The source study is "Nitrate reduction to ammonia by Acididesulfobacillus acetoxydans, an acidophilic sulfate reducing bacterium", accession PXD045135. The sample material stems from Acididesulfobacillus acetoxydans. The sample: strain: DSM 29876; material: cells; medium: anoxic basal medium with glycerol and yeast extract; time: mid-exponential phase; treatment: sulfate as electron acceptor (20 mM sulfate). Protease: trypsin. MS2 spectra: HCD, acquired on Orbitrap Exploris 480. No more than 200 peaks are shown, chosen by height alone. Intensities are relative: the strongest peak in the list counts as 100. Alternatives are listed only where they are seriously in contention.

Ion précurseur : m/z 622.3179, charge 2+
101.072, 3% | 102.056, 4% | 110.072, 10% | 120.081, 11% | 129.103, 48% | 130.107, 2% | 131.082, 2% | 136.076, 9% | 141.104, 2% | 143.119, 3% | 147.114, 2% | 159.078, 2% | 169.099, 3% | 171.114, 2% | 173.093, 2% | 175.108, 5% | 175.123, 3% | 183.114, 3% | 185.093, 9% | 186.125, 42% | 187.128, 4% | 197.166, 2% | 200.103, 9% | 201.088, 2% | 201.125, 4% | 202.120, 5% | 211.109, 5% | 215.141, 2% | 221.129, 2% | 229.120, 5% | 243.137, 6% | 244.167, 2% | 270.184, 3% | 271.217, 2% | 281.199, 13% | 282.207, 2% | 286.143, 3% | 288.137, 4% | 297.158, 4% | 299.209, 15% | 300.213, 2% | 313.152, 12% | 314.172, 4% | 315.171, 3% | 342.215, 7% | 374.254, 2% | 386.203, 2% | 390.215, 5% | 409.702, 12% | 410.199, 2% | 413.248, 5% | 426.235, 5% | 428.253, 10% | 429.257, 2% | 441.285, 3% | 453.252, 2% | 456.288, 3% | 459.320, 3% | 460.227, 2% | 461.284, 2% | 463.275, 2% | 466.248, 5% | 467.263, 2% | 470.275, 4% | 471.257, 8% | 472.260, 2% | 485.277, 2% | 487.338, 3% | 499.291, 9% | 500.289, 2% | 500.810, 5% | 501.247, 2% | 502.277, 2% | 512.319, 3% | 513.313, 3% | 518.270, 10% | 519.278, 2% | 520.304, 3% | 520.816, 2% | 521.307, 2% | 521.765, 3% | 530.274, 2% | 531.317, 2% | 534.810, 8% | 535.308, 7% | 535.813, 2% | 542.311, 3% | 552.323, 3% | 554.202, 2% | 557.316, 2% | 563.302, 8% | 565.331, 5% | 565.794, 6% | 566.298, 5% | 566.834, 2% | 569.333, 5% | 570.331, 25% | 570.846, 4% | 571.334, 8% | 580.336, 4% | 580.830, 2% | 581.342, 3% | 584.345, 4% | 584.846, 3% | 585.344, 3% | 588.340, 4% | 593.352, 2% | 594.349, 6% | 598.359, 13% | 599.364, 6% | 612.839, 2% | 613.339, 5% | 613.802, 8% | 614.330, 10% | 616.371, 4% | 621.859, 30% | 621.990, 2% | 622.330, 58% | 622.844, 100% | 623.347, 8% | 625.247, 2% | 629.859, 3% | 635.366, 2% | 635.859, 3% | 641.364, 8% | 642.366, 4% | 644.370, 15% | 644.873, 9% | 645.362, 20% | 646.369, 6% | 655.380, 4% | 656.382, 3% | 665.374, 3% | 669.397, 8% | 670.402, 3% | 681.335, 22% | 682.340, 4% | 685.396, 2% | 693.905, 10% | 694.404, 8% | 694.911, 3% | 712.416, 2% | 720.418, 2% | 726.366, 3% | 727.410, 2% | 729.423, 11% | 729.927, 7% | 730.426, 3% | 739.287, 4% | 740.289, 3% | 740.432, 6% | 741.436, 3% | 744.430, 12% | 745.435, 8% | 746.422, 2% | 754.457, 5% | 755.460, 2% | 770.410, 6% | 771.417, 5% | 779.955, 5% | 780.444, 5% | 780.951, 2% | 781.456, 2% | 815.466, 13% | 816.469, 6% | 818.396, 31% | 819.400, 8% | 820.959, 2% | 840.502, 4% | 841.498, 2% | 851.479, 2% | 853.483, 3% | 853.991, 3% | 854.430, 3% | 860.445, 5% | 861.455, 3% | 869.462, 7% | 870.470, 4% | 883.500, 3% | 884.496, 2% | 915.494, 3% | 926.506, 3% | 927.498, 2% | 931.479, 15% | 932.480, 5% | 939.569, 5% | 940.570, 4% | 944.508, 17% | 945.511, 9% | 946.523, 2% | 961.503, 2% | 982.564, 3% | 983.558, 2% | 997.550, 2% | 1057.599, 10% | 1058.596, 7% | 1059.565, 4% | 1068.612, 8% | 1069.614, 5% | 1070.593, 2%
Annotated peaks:
y1 +R 175.123
y4 +GTG 390.215
y5 +Q 518.270
y6 +Y 681.335
y7 +H 818.396
y7++ 409.702
y8 +L 931.479
y8++ 466.248
y9++ +Q 530.274
y10++ +A 565.794
b2 +[Acetyl]-AA 185.093
b3 +Q 313.152
b4 +L 426.235
b5 +H 563.302
b6 +Y 726.366
b7 +Q 854.430
y5-NH3 501.247
y9-NH3++ 521.765
precursor-NH3++ 613.802
imm(Q) 101.072
imm(H) 110.072
imm(Y) 136.076
y5 13C 519.278
y10++ 13C 566.298
y6 13C 682.340
y7 13C 819.400
y8 13C 932.480
Candidate: [Acetyl]-AAQLHYQGTGR 0.99
Precursor error: +8.6 ppm
Explained intensity: 17%
Backbone bonds with an ion: 8 of 10
Protein match: Small ribosomal subunit protein uS9 (rpsI, A0A8S0W201)
Residues: 2-12
Neutral mass: 1242.621 Da
Probable second peptide in the scan: GKIEAVGGKVEVG (2+), giving y2 175.108, b2 186.125, b3 299.209, b4 428.253, b5 499.291, y5 531.317, y6 588.340, b6 598.359, y7 645.362, b7 655.380, y8 744.430, y9 815.466, b9 840.502, b10 939.569, y10 944.508, y11 1057.599, b11 1068.612